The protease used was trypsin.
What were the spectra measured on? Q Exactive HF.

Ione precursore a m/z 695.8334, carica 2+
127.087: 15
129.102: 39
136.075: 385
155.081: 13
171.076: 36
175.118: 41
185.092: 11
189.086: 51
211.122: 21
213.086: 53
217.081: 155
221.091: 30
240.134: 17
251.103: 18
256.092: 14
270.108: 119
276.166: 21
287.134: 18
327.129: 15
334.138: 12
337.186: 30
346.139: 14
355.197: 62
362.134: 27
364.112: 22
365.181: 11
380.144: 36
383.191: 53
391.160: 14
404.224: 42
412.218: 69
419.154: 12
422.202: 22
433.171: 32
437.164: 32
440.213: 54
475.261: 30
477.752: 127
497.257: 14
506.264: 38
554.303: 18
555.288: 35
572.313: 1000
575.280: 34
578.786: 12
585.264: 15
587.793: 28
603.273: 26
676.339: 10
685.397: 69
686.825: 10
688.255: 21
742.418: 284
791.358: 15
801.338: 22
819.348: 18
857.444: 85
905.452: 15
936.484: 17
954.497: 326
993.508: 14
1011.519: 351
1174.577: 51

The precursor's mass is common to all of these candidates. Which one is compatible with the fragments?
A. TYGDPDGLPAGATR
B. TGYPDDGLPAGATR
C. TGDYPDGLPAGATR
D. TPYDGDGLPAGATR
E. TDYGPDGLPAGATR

(E)
b and y ions that find a matching peak: 12 for A, 9 for B, 12 for C, 9 for D and 18 for E.

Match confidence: firm
Fragment matches: 572.313 -> y6, 136.075 -> immonium Y, 1011.519 -> y11, 954.497 -> y10, 742.418 -> y8, 217.081 -> b2, 477.752 -> y10++, 270.108 -> int(GPD), 857.444 -> y9, 685.397 -> y7, 383.191 -> int(PDGL), 213.086 -> int(PD), 1174.577 -> y12, 189.086 -> a2, 404.224 -> y4, 175.118 -> y1, 506.264 -> y11++, 380.144 -> b3, 555.288 -> y6-NH3, 437.164 -> b4, 433.171 -> int(DYGP), 475.261 -> y5, 221.091 -> int(YG), 587.793 -> y12++, 362.134 -> b3-H2O, 801.338 -> b8-H2O, 276.166 -> y2, 688.255 -> b7-H2O, 819.348 -> b8, 554.303 -> y6-H2O, 936.484 -> y10-H2O, 327.129 -> int(GPDG), 791.358 -> a8, 127.087 -> int(GP-CO), 497.257 -> y11-H2O++, 993.508 -> y11-H2O, 155.081 -> int(GP), 419.154 -> b4-H2O, 578.786 -> y12-H2O++, 185.092 -> int(PD-CO), 686.825 -> p-H2O++